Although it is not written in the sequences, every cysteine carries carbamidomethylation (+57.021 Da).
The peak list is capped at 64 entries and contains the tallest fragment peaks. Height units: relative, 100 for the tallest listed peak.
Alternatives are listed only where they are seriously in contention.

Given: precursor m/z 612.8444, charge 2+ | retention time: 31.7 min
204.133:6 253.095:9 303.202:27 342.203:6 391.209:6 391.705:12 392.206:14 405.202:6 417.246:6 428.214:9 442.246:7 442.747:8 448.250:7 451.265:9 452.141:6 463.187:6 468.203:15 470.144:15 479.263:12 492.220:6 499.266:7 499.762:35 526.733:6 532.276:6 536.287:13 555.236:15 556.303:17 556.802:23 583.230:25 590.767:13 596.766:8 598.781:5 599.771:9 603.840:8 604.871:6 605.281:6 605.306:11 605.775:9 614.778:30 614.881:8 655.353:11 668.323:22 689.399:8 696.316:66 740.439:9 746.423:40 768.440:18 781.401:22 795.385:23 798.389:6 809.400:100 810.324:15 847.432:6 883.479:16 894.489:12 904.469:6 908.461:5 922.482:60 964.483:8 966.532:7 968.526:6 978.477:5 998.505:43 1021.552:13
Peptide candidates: {"LIDHGCIIVGK": 0.99}
Precursor mass error: +3.8 ppm; Measured neutral mass: 1223.674 Da
Ions assigned:
mz,ion
204.133,y2
253.095,int(DH)
303.202,y3
342.203,b3
405.202,b7^2+
442.246,y8^2+
451.265,a4
468.203,int(HGCI)
470.144,int(DHGC)
479.263,b4
499.762,y9^2+
536.287,b5
556.303,y10^2+
556.802,y10^2+ isotope
603.840,parent-H2O^2+
668.323,a6
689.399,y6
696.316,b6
746.423,y7
781.401,a7
809.400,b7
883.479,y8
894.489,a8
904.469,b8-H2O
922.482,b8
998.505,y9
1021.552,b9

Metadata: Biological source: Adineta vaga. Recorded for this sample: material: whole animal soluble protein extract. For digestion, trypsin was used. Data acquired on timsTOF Pro.